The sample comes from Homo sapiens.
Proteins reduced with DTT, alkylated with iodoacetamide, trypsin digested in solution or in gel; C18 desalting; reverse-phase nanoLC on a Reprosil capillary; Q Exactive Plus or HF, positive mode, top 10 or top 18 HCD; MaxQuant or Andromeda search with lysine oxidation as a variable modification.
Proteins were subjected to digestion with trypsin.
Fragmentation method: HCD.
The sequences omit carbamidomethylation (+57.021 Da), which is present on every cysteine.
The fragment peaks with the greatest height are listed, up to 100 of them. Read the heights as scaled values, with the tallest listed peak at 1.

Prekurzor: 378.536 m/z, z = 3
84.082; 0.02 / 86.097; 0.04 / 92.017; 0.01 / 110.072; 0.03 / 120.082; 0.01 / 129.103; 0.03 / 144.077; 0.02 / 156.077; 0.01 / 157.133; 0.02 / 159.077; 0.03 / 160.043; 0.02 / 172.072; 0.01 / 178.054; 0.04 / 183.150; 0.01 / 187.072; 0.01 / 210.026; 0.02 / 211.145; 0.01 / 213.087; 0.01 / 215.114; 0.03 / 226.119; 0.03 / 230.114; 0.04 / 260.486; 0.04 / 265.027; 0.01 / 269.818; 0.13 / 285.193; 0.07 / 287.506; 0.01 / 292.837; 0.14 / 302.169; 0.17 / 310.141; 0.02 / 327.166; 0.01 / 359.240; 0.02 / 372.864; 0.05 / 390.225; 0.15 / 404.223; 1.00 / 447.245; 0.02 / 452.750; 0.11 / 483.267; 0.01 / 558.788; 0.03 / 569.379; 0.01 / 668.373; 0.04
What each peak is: -
Shortlist: unassigned